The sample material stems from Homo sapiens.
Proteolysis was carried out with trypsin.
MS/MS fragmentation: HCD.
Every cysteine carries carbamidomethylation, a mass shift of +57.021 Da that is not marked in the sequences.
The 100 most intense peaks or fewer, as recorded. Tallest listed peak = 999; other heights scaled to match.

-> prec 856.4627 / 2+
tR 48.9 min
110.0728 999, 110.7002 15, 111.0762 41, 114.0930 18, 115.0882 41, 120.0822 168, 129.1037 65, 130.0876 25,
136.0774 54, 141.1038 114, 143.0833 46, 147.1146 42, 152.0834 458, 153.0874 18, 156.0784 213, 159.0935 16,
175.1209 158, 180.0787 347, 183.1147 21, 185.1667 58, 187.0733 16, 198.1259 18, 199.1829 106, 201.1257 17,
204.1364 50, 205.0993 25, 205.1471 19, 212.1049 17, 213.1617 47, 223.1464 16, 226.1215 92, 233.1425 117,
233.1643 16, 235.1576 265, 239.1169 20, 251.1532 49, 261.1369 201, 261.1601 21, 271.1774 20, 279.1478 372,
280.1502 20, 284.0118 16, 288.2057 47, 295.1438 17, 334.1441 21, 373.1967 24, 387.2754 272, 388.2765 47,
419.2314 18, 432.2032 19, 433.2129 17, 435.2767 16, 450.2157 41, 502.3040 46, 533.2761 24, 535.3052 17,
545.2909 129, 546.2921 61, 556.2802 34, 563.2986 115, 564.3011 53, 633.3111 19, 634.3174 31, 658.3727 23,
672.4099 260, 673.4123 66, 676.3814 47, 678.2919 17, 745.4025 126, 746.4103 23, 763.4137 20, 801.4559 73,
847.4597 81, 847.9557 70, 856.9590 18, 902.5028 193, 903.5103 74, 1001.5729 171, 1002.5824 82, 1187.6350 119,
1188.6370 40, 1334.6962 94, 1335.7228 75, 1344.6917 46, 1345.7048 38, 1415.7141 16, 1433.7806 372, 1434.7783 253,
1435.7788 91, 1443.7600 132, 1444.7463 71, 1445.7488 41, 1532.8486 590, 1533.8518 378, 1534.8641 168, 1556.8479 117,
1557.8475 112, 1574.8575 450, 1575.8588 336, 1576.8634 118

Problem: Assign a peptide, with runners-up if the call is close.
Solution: [Acetyl]-HVVFGEVTEGLDVLR
ID confidence: almost certain

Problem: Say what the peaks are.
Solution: imm(H) at 110.07, imm(H) 13C at 111.08, imm(F) at 120.08, a1 at 152.08, a1 13C at 153.09, y1 at 175.12, b1 at 180.08, int VT-H2O at 183.11, int VL-CO at 185.17, int GE at 187.07, int VT at 201.13, int FG at 205.10, int VL at 213.16, a2 at 251.15, b2-H2O at 261.14, y2-NH3 at 271.18, b2 at 279.15, b2 13C at 280.15, y2 at 288.21, int FGE at 334.14, y3 at 387.28, y3 13C at 388.28, int VFGE at 433.21, y4 at 502.30, y6 at 672.41, y6 13C at 673.41, y7 at 801.46, prec-H2O++ at 847.46, prec-H2O++ 13C at 847.96, y8 at 902.50, y8 13C at 903.51, y9 at 1001.57, y9 13C at 1002.58, y11 at 1187.64, y11 13C at 1188.64, y13 at 1433.78, y13 13C at 1434.78, y13 13C2 at 1435.78, y14 at 1532.85, y14 13C at 1533.85, y14 13C2 at 1534.86

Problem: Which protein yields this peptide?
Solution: Peptidyl-prolyl cis-trans isomerase E (PPIE, Q9UNP9), residues 262 to 276.

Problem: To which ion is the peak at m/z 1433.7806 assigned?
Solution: The peak at m/z 1433.7806 is the ion y13, which here means the last 13 residues (VFGEVTEGLDVLR), charge 1+.